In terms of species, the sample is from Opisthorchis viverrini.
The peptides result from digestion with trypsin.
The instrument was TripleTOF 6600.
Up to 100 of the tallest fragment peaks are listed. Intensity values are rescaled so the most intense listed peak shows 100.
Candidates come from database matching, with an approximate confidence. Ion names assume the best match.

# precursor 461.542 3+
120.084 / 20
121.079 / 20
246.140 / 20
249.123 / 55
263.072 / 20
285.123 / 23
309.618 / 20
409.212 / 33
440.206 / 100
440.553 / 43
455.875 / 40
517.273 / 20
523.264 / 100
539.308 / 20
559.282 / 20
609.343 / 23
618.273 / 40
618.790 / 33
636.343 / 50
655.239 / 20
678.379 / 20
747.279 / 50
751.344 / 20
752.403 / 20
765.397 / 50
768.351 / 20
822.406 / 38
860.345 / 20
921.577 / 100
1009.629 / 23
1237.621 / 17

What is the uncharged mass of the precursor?
The calculation (m/z − 1.00728) × 3 returns 1381.604 Da.

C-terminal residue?
R, arginine.

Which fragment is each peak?
y3 +SFR = 409.21 | y4 +N = 523.26 | y5 +L = 636.34 | y6 +E = 765.40 | y10(2+) = 618.27 | b2 +M(+15.99)D = 263.07 | b5(2+) +AHF = 309.62 | b6 +E = 747.28 | b7 +L = 860.35 | p-CH4SO(3+) = 440.21 | p-NH3(3+) = 455.88

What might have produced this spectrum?
M(+15.99)DAHFELNSFR
Assignment confidence: near certain